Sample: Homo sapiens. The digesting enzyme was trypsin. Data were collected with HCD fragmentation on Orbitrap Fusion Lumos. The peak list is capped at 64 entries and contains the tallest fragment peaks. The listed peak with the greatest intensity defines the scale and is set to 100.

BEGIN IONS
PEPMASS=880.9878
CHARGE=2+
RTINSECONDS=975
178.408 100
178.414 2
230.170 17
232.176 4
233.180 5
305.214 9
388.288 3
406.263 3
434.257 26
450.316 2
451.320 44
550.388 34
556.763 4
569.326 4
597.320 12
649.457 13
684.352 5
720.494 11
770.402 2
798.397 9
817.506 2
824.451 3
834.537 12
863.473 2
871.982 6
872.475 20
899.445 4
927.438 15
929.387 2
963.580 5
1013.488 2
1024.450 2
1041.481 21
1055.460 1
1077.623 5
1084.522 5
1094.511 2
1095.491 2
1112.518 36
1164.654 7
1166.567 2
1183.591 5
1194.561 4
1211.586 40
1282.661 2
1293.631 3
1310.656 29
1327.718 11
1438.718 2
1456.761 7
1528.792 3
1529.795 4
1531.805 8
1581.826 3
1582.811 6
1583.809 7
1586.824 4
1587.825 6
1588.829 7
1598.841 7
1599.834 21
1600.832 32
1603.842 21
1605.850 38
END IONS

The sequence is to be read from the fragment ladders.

Neutral mass 1759.961 Da (precursor m/z 880.9878, 2+).

y series, C-terminal end first, starting from the mass of water plus a proton (19.018):
y1 451.320: +432.302 = K(+304.21)
y2 550.388: +99.068 = V
y3 649.457: +99.069 = V
y4 720.494: +71.037 = A
y5 834.537: +114.043 = N
y6 963.580: +129.043 = E
y7 1077.623: +114.043 = N
y8 1164.654: +87.031 = S
y9 1327.718: +163.064 = Y
Last y ion to whole peptide (MH+): 433.25 = E with the terminal +304.21

Take a proton (1.007) as the start and read the b series from the N-terminus:
b1 434.257: +433.250 = E with the terminal +304.21
b2 597.320: +163.063 = Y
b3 684.352: +87.032 = S
b4 798.397: +114.045 = N
b5 927.438: +129.041 = E
b6 1041.481: +114.043 = N
b7 1112.518: +71.037 = A
b8 1211.586: +99.068 = V
b9 1310.656: +99.070 = V
From the end of the b ladder to the whole peptide (MH+, less water): 432.30 = K(+304.21)

The spectrum is assigned to (+304.21)-EYSNENAVVK(+304.21), calculated mass 1759.960 Da.

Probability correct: 99%
Annotated peaks: whole tag 305.214 | a1 406.263 | b1 434.257 | y1 451.320 | y2 550.388 | a2 569.326 | b2 597.320 | y3 649.457 | b3 684.352 | y4 720.494 | a4 770.402 | b4 798.397 | y5-17 817.506 | y5 834.537 | precursor-18^2+ 871.982 | precursor-17^2+ 872.475 | a5 899.445 | b5 927.438 | y6 963.580 | a6 1013.488 | b6-17 1024.450 | b6 1041.481 | y7 1077.623 | a7 1084.522 | b7-18 1094.511 | b7-17 1095.491 | b7 1112.518 | y8 1164.654 | a8 1183.591 | b8-17 1194.561 | b8 1211.586 | a9 1282.661 | b9-17 1293.631 | b9 1310.656 | y9 1327.718